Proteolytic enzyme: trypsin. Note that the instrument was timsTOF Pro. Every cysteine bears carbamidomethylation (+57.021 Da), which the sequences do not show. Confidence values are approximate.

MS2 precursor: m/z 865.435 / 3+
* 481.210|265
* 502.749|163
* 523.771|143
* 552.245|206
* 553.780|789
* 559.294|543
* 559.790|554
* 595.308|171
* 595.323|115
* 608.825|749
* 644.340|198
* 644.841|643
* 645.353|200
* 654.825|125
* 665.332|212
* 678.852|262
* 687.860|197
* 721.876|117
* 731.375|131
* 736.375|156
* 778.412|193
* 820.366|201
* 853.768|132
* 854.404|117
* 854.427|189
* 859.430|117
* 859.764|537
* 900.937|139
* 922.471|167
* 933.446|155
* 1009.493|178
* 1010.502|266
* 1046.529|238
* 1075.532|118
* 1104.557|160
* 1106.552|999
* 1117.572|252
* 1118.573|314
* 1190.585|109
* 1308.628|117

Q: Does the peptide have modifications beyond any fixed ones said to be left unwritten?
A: Negative.

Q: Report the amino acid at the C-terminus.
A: Lysine (K)

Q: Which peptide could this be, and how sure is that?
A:
  LYGHGYEIIAVASNPSGSIIASSCK (0.99)

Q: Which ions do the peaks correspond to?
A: 481.210 y4; 523.771 b9^2+; 552.245 y5; 553.780 y11^2+; 559.294 b10^2+; 608.825 b11^2+; 644.340 b12^2+; 665.332 y6; 678.852 b13-H2O^2+; 687.860 b13^2+; 736.375 b14-NH3^2+; 778.412 y7; 820.366 b7; 859.430 precursor-H2O^3+; 859.764 precursor-NH3^3+; 922.471 y9; 933.446 b8; 1009.493 y10; 1046.529 b9; 1106.552 y11; 1117.572 b10; 1118.573 b10 M+1